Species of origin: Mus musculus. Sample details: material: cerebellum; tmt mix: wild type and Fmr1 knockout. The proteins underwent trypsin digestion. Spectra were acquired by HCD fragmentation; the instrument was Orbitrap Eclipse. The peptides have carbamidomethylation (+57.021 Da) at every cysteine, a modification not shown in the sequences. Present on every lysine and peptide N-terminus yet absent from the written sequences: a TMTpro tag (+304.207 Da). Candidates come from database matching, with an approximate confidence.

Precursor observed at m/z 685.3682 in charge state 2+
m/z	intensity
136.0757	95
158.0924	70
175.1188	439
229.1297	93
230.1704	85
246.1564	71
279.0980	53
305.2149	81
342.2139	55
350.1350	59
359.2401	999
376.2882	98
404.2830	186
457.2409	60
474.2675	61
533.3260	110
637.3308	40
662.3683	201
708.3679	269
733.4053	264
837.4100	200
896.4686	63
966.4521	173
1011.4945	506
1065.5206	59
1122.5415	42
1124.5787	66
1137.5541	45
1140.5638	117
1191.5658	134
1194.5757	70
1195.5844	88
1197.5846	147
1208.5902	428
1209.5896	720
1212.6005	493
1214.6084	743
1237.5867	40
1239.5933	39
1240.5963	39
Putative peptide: VEEAYDLAR (prob. 99%)
Modifications: only the fixed ones; Formula: C54[13C]7H97N13[15N]2O20; Mass error: +0.6 ppm; Cleavages seen: 8 of 8; Residues whose order the peaks leave open: none
What each peak is: y1 (175.1188), y2 (246.1564), y3 (359.2401), y4 (474.2675), y5 (637.3308), y6 (708.3679), y7 (837.4100), y8 (966.4521), b1 (404.2830), b2 (533.3260), b3 (662.3683), b4 (733.4053), b5 (896.4686), b6 (1011.4945), b7 (1124.5787), y1-NH3 (158.0924), y2-NH3 (229.1297), y3-NH3 (342.2139), y4-NH3 (457.2409), a1 (376.2882), int(YD) (279.0980), int(AYD) (350.1350), Y immonium (136.0757), intact tag (305.2149)